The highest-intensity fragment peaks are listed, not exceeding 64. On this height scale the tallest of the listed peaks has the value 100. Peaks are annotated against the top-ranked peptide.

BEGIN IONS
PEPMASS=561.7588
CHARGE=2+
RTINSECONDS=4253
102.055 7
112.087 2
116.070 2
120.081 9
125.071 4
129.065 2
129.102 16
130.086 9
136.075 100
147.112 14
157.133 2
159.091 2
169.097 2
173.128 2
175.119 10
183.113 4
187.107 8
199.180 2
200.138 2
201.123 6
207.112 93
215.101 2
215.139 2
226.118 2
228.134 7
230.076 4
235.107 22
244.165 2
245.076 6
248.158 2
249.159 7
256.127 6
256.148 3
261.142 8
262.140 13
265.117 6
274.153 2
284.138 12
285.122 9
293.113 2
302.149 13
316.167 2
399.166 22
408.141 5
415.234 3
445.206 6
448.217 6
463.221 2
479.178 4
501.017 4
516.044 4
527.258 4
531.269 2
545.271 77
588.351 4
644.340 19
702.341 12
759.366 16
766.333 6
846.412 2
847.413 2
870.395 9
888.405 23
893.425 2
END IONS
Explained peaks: 102.055 E immonium; 129.102 y1-H2O; 130.086 y1-NH3; 136.075 Y immonium; 147.112 y1; 159.091 W immonium; 187.107 internal DV-CO; 207.112 a2; 215.101 internal DV; 235.107 b2; 245.076 internal ED; 262.140 y2; 265.117 internal YE-CO; 284.138 internal PW; 293.113 internal YE; 399.166 internal PWD; 408.141 internal YED; 448.217 y3; 479.178 b4; 527.258 y4-H2O; 545.271 y4; 644.340 y5; 759.366 y6; 870.395 y7-H2O; 888.405 y7
Proposed peptides:
1) AYEDVPWDK, 0.99
Mods: none
Formula: C52H71N11O17
Bonds covered: 7 of 8
From protein: Protein SPMIP7 (SPMIP7, A4D263)
Organism: Homo sapiens
Neutral mass: 1121.503 Da
Residues the ladder does not order: A1-Y2

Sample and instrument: The material is from Homo sapiens. Sample conditions: material: ejaculated spermatozoa. Enzyme used for proteolysis: trypsin. Frag. method: HCD.